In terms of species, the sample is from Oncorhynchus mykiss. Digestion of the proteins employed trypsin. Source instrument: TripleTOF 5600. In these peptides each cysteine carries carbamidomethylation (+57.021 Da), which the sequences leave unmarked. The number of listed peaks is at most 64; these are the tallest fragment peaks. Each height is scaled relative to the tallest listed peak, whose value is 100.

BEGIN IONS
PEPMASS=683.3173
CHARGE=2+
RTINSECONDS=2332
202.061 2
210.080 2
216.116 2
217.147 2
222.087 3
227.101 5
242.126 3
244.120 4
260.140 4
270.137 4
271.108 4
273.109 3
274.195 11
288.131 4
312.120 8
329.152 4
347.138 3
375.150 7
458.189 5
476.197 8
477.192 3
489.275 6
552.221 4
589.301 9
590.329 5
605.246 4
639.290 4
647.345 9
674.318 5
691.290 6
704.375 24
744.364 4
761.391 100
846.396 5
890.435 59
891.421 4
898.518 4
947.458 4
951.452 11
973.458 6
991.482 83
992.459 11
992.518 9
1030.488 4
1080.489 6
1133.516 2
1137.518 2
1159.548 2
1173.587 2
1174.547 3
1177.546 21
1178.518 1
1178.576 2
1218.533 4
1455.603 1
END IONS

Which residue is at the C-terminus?
The residue is arginine (R).

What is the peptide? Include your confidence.
GMWTEGGGTNTVR (99%)

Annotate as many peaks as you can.
m/z 375.150: b3+
m/z 458.189: b4-H2O+
m/z 476.197: b4+
m/z 489.275: y4+
m/z 590.329: y5+
m/z 605.246: b5+
m/z 647.345: y6+
m/z 674.318: p-H2O++
m/z 704.375: y7+
m/z 744.364: y8-NH3+
m/z 761.391: y8+
m/z 890.435: y9+
m/z 973.458: y10-H2O+
m/z 991.482: y10+
m/z 1159.548: y11-H2O+
m/z 1177.546: y11+

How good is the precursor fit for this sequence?
Calc. m/z 683.3144, error +4.2 ppm.

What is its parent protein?
Staphylococcal nuclease domain-containing protein (A0A8C7R0Z8), residues 208 to 220 (not unique: other genes encoding it, 10).

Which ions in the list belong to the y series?
y4, y5, y6, y7, y8, y9, y10 and y11.

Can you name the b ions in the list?
b3, b4 and b5.